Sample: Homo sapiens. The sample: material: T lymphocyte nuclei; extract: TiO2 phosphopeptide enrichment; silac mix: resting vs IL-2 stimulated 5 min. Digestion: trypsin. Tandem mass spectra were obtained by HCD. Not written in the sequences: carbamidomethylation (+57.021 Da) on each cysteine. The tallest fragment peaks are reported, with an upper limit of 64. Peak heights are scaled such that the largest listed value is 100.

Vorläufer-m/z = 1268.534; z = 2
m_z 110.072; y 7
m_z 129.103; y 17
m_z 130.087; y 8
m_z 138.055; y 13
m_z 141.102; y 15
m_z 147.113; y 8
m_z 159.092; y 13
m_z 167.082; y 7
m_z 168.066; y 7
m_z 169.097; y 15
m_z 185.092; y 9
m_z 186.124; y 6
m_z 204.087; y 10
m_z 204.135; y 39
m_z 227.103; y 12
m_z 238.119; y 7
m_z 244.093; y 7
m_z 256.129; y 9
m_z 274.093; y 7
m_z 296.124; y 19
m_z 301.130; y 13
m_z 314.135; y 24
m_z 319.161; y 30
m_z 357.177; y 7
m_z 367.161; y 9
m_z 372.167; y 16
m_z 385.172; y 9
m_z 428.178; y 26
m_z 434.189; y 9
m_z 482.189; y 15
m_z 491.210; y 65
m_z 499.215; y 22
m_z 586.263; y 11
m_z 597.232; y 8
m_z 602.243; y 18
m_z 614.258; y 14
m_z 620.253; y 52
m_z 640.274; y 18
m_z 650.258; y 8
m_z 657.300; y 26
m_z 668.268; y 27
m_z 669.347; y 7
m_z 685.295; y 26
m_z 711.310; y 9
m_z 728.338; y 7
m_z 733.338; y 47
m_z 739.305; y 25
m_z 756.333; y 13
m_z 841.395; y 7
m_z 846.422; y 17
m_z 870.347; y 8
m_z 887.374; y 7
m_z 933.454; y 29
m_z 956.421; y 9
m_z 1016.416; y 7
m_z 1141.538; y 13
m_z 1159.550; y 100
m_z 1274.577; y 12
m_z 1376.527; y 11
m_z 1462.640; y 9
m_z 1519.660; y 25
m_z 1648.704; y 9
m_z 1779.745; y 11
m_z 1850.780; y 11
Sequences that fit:
#1 APSENWAMEGGMDPESLLEGDDGK via the M+1 peak [0.90]
PTMs: none
Elemental formula: C105H159N27O42S2
Share of listed intensity explained: 89%
Bonds covered: 20 of 23
Protein: DNA (cytosine-5)-methyltransferase 1 (DNMT1, P26358)
Location: 838-861
Peaks accounted for:
mz,ion
129.10,y1-H2O
130.09,y1-NH3
141.10,a2
147.11,y1
159.09,immonium W
167.08,internal PS-H2O
169.10,b2
185.09,internal PS
186.12,y2-H2O
204.14,y2
227.10,internal PE
238.12,b3-H2O
244.09,internal EN
256.13,b3
296.12,internal PSE-H2O
301.13,internal NW
314.14,internal PSE
319.16,y3
357.18,a4
367.16,b4-H2O
372.17,internal NWA
385.17,b4
428.18,internal PSEN
434.19,y4
482.19,b5-NH3
491.21,y5
499.22,b5
602.24,y6-H2O
614.26,internal PSENW
620.25,y6
657.30,a6
668.27,b6-NH3
669.35,internal PESLLE
685.30,b6
728.34,a7
733.34,y7
739.31,b7-NH3
756.33,b7
846.42,y8
870.35,b8-NH3
887.37,b8
933.45,y9
1016.42,b9
1141.54,y11-H2O
1159.55,y11
1274.58,y12
1376.53,b13
1462.64,y14
1519.66,y15
1648.70,y16
1779.75,y17
1850.78,y18